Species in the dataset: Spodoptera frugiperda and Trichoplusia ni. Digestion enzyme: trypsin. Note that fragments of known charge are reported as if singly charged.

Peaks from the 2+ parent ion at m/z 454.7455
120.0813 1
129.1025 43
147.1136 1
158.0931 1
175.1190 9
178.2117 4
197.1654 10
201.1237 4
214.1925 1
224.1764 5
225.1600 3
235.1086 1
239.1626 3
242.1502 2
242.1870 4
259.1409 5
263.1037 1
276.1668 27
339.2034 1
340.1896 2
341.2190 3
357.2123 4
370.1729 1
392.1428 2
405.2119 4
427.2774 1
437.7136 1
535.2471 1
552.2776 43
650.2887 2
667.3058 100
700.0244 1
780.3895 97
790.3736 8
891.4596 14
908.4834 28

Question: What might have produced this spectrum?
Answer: KLDFETR
Confidence: 0.99

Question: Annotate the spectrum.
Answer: y1 (175.1190), y2 (276.1668), y3 (405.2119), y4 (552.2776), y5 (667.3058), y6 (780.3895), b2 (242.1870), b3 (357.2123), y1-NH3 (158.0931), y2-NH3 (259.1409), y4-NH3 (535.2471), b2-H2O (224.1764), b2-NH3 (225.1600), b3-H2O (339.2034), b3-NH3 (340.1896), a2 (214.1925), precursor (908.4834), int. DF-CO (235.1086), int. DF (263.1037), int. DFE (392.1428), F immonium (120.0813)